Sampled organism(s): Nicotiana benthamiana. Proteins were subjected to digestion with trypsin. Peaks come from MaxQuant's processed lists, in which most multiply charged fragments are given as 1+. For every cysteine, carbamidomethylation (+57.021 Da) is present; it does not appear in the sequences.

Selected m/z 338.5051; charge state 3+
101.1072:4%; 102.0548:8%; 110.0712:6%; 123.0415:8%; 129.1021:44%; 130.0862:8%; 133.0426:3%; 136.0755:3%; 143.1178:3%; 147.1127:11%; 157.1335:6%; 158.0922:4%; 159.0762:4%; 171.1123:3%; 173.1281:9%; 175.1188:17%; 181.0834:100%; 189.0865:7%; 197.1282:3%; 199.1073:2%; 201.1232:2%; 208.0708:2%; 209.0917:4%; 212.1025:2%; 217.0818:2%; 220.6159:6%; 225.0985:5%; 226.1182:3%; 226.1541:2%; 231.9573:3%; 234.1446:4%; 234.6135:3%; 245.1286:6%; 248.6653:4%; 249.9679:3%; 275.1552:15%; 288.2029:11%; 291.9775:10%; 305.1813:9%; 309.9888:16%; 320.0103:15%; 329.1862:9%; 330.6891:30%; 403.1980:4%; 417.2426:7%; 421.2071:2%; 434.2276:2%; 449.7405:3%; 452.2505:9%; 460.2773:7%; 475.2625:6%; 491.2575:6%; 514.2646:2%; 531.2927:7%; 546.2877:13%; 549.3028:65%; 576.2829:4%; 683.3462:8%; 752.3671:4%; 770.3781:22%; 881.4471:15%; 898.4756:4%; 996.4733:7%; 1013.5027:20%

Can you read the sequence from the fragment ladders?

Neutral mass 1012.493 Da (precursor m/z 338.5051, 3+).

y ions: C-terminus first, starting mass water plus a proton (19.018):
y1 175.1188: +156.1010 = R
y2 288.2029: +113.0841 = L/I
y3 417.2426: +129.0397 = E
y4 546.2877: +129.0451 = E
y5 683.3462: +137.0585 = H
y6 770.3781: +87.0319 = S
y7 898.4756: +128.0975 = K
How far from the last y ion to MH+? 115.03 = D

This spectrum was matched to DKSHEELR, which has a computed mass of 1012.494 Da. Caveat: nothing in these steps tells L from I.

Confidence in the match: 99%
Fragment matches:
101.1072 → K immonium
102.0548 → E immonium
110.0712 → H immonium
158.0922 → y1-NH3
175.1188 → y1
226.1182 → b2-H2O
234.6135 → b4²⁺
288.2029 → y2
417.2426 → y3
449.7405 → y7²⁺
546.2877 → y4
683.3462 → y5
752.3671 → y6-H2O
770.3781 → y6
881.4471 → y7-NH3
898.4756 → y7
1013.5027 → precursor